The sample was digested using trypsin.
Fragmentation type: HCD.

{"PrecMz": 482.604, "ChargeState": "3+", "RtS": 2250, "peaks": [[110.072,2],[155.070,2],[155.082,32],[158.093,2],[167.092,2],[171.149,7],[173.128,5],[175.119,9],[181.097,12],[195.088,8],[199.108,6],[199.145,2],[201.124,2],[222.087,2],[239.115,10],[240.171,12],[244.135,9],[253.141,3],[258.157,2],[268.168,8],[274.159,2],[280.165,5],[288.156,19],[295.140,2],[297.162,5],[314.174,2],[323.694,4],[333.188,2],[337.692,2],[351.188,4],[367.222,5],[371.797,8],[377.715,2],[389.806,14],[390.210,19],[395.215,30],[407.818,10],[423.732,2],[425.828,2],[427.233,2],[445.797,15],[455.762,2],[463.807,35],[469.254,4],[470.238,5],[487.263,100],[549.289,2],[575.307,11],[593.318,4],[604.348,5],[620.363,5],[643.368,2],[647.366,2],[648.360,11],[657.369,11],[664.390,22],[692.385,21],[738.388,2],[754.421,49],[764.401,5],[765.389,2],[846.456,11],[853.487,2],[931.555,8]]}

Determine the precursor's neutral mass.
Evaluating 3 × (m/z − 1.00728) gives 1444.790 Da.

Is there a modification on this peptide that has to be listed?
No, there is none to report.

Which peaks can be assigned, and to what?
  175.119 y1 +R
  333.188 y3 +GT
  390.210 y4 +G
  487.263 y5 +P
  244.135 y5++
  657.369 y7 +GI
  754.421 y8 +P
  377.715 y8++
  853.487 y9 +V
  258.157 b2 +RT
  395.215 b3 +H
  593.318 b5 +PT
  297.162 b5++
  692.385 b6 +V
  846.456 b8 +PG
  423.732 b8++
  158.093 y1-NH3
  469.254 y5-H2O
  470.238 y5-NH3
  575.307 b5-H2O
  288.156 b5-H2O++
  337.692 b6-H2O++
  367.222 a3
  664.390 a6
  155.082 internal PG
  173.128 internal TV-CO
  181.097 internal PT-H2O
  199.108 internal PT
  201.124 internal TV
  239.115 internal TH
  268.168 internal PGI
  110.072 immonium H

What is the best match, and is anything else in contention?
1. RTHPTVPGIPGGTR (prob. 0.99)

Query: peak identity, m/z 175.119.
The peak at m/z 175.119 is assigned to y1, which represents the last residue (R), charge 1+.

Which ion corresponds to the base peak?
Ion: y5. m/z: 487.263. Corresponds to the last 5 residues (PGGTR), charge 1+.